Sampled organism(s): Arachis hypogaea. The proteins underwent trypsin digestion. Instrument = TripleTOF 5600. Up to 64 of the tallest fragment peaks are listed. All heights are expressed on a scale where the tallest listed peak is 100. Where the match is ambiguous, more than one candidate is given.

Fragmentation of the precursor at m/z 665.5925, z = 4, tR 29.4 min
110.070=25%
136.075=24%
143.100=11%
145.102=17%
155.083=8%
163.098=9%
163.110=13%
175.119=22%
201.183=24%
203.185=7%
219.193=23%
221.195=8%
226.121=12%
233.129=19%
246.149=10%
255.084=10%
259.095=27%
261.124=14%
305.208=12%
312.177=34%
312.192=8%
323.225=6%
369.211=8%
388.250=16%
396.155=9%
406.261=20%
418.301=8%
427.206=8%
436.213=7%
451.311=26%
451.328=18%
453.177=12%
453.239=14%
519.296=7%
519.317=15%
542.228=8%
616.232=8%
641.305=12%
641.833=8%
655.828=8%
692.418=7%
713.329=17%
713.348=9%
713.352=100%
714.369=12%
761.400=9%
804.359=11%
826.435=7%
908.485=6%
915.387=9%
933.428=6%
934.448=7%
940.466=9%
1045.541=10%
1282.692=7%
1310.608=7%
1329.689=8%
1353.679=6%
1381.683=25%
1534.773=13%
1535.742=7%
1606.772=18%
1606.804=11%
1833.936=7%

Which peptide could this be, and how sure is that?
(itraq8)-TPEEFHAGHAPGAINIPYMFR
Estimated confidence: 99%

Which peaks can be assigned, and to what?
110.07 is immonium H | 1381.68 is b10 | 136.08 is immonium Y | 175.12 is y1 | 406.26 is b1 | 226.12 is internal APG | 1606.80 is b13 | 1045.54 is b6 | 940.47 is y7 | 713.35 is y5 | 761.40 is b4 | 655.83 is b9++ | 826.44 is y6 | 1833.94 is b15 | 1535.74 is b12

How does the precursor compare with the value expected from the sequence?
A theoretical m/z of 665.5903 puts the error at +3.3 ppm.

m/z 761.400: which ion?
m/z 761.400 = b4; the first 4 residues (TPEE), charge 1+.

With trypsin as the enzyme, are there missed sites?
Zero missed sites.

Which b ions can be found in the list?
b1, b4, b6, b9, b10, b12, b13 and b15.